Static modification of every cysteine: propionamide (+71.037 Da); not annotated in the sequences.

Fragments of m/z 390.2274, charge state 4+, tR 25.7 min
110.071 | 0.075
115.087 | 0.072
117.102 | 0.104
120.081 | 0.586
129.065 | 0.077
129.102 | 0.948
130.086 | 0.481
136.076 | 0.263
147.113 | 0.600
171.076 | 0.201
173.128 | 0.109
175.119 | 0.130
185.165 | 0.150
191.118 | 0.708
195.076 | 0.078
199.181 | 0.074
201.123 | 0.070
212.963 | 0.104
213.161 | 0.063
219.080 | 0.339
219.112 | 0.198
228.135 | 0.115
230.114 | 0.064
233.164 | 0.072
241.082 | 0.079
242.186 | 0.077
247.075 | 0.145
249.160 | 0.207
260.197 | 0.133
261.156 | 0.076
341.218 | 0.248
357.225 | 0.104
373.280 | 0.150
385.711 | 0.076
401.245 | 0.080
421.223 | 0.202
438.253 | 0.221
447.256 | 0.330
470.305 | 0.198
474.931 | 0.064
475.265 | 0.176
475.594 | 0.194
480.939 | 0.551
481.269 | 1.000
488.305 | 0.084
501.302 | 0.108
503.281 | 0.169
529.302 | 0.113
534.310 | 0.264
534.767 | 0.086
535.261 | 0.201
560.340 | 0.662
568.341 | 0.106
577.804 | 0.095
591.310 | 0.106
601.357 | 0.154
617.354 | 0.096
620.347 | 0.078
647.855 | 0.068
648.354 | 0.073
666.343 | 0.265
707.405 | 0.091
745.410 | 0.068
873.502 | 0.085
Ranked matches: {"VQESLKKQEDLLK": "99%"}
Matched intensity: 25%
Bonds covered: 10 of 12
Organism: Bos taurus
Precursor neutral mass: 1556.880 Da
Stretches of unproven order: V1-Q2, S4-L5
Marked peaks:
  129.102 y1-H2O
  130.086 y1-NH3
  147.113 y1
  228.135 b2
  242.186 y2-H2O
  260.197 y2
  373.280 y3
  401.245 y10³⁺
  488.305 y4
  501.302 y8²⁺
  601.357 y10²⁺
  617.354 y5
  745.410 y6
  873.502 y7

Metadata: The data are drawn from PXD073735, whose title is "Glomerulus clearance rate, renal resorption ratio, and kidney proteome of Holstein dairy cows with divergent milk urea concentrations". This one is from Bos taurus. Recorded for this sample: strain: German Holstein; material: kidney cortex and medulla; medium: total mixed ration, 15% crude protein. enzyme=trypsin. The instrument used was Q Exactive HF.